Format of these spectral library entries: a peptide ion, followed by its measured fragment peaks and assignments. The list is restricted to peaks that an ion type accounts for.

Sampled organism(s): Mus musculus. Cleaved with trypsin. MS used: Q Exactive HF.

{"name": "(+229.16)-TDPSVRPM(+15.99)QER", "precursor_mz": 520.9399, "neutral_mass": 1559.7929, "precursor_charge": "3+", "mz": [101.072,102.056,112.087,158.093,175.119,230.170,303.223,304.161,331.218,415.194,428.234,432.222,440.262,443.252,446.245,483.268,499.606,515.258,526.286,543.299,558.285,602.335,612.312,630.330,676.308,701.402,729.399,868.474], "abundance": [30,31,135,74,374,178,47,15,120,43,29,54,78,12,1000,13,52,37,872,13,47,49,366,110,25,41,33,14], "ion": ["immonium Q","immonium E","immonium R-NH3","y1-NH3","y1","tag ion","a1","y2","b1","y3-NH3","b2-H2O","y3","PSVR internal","b6++","b2","b7-NH3++","precursor-CH4SO+++","precursor-NH3+++","y9-CH4SO++","b3","y9++","a4","y5-CH4SO","b4","y5","a5","b5","b6-NH3"]}
Assignment confidence: 99%

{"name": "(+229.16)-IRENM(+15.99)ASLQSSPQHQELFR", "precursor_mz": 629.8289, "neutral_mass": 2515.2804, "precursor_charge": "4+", "mz": [101.072,110.072,112.087,120.081,158.093,175.119,185.092,198.124,226.119,230.170,240.098,258.109,266.125,305.161,322.188,343.255,353.183,363.179,371.193,371.724,377.157,395.168,415.220,435.271,445.243,480.761,482.330,508.252,515.273,524.277,546.305,564.315,571.814,580.819,611.372,620.281,644.849,674.364,675.349,679.361,688.363,692.374,725.415,812.409,829.433,940.465,957.488,983.549,1047.545,1054.544,1096.633,1228.611], "abundance": [268,1000,49,211,102,377,37,59,158,98,49,79,149,131,86,42,41,42,68,71,102,61,76,214,73,75,38,50,150,330,45,246,43,171,52,42,158,89,117,85,63,496,109,60,476,122,104,102,46,192,91,53], "ion": ["immonium Q","immonium H","immonium R-NH3","immonium F","y1-NH3","y1","SP internal","PQ-CO internal","PQ internal","tag ion","QE-H2O internal","QE internal","QH internal","y2-NH3","y2","b1","QEL-H2O internal","PQH internal","QEL internal","b4++","HQE-H2O internal","HQE internal","y6++","y3","b5++","b6++","b2-NH3","HQEL internal","b7-H2O++","b7++","y4-H2O","y4","b8-H2O++","b8++","b3-NH3","PQHQE internal","b9++","y5-H2O","y5-NH3","b10-H2O++","b10++","y5","b4-NH3","y6-NH3","y6","y7-NH3","y7","b7-CH4SO","b7","y8","b8-CH4SO","y10"]}
Assignment confidence: 99%

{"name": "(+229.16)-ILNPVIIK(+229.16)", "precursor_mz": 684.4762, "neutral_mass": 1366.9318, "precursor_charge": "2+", "mz": [169.134,197.129,212.103,228.135,230.171,310.213,311.172,315.260,325.187,343.255,376.276,423.297,424.256,428.344,456.339,489.361,542.388,570.383,602.445,667.435,675.963,701.514,738.510,749.478,766.504,798.567,851.593,879.588,895.583,912.610,992.674,1025.693], "abundance": [73,107,28,46,1000,79,61,356,22,465,359,16,60,41,261,277,82,368,206,64,15,37,51,11,128,248,18,85,13,63,27,46], "ion": ["PV-CO internal","PV internal","NP internal","LN internal","tag ion","PVI internal","NPV internal","a1","LNP internal","b1","y1","PVII internal","LNPV internal","a2","b2","y2","a3","b3","y3","b4","precursor-NH3++","y4","a5","b5-NH3","b5","y5","a6","b6","y6-NH3","y6","b7","y7"]}
Assignment confidence: 99%